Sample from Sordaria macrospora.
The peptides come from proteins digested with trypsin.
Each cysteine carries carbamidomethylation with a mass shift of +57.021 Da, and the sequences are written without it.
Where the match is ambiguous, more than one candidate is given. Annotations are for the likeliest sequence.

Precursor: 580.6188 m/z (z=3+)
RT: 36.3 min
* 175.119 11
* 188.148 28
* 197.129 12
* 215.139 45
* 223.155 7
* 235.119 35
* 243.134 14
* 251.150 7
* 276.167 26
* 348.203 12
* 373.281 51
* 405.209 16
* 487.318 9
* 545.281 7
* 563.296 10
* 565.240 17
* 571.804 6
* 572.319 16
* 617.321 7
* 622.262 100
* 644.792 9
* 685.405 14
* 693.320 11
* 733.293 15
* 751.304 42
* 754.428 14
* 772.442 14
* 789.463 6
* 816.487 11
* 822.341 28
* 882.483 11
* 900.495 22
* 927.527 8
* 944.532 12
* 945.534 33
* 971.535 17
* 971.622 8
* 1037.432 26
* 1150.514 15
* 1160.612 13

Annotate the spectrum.
y1 +R: 175.119
y2 +T: 276.167
y3 +E: 405.209
y4 +C: 565.240
y5 +G: 622.262
y6 +E: 751.304
y7 +A: 822.341
y9 +SQ: 1037.432
y10 +I: 1150.514
b2 +EL: 243.134
y6-H2O: 733.293
b5-H2O: 572.319
b6-H2O: 685.405
b7-H2O: 772.442
b8-H2O: 900.495
b9-H2O: 971.535
a2: 215.139
int(HI-CO): 223.155
int(PH): 235.119
int(HI): 251.150
int(LPH): 348.203
int(PHISQ): 563.296

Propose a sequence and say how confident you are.
ELLPHISQAEGCETR - almost certain, 99%